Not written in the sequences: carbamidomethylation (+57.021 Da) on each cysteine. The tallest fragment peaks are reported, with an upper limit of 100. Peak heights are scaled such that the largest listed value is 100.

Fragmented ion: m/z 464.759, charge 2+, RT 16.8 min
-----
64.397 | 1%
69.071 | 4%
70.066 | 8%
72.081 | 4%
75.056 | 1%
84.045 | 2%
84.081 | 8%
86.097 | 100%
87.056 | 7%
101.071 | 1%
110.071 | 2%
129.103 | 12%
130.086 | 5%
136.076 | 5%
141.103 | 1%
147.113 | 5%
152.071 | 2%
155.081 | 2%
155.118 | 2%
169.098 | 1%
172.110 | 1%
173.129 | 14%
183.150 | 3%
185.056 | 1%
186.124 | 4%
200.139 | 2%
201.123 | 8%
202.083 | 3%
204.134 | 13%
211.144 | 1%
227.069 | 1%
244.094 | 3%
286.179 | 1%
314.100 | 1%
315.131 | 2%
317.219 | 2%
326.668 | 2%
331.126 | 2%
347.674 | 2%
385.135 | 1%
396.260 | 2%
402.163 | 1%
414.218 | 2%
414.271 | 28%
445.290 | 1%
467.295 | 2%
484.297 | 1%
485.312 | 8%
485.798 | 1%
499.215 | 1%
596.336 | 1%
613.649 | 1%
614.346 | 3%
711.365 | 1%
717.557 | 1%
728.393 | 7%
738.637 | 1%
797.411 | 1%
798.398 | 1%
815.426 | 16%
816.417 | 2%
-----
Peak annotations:
147.11 → y1 +K
204.13 → y2 +G
317.22 → y3 +I
414.27 → y4 +P
485.31 → y5 +A
614.35 → y6 +E
728.39 → y7 +N
815.43 → y8 +S
201.12 → b2 +IS
129.10 → y1-H2O
130.09 → y1-NH3
186.12 → y2-H2O
396.26 → y4-H2O
596.34 → y6-H2O
711.37 → y7-NH3
797.41 → y8-H2O
798.40 → y8-NH3
173.13 → a2
141.10 → AP-CO internal
169.10 → AP internal
183.15 → PI-CO internal
202.08 → SN internal
211.14 → PI internal
244.09 → NE internal
315.13 → NEA internal
331.13 → SNE internal
402.16 → SNEA internal
70.07 → immonium P
84.05 → immonium E-H2O
84.08 → immonium K-NH3
86.10 → immonium L/I
87.06 → immonium N
Interpretation: ISNEAPIGK
P(correct): 99%
Competing matches: none
Modifications: none
Chemical formula: C40H69N11O14
Monoisotopic mass: 927.5025 Da
Explained intensity: 84%
Bonds covered: 8 of 8
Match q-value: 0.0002
Protein: Transcription elongation factor GreA (greA, B0M9C3)
Protein positions: 121-129
Organism: Anaerostipes caccae
Order not fixed by the main ion series: none

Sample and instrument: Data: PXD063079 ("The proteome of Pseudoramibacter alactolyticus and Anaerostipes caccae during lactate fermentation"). Organisms in this study: Anaerostipes caccae and Pseudoramibacter alactolyticus. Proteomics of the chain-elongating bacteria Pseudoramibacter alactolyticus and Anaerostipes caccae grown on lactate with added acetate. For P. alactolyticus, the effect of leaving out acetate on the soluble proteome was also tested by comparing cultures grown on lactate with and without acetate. The sample: material: cells; time: mid-exponential phase. The protease here was trypsin. The instrument was Q Exactive, and the fragmentation method was HCD.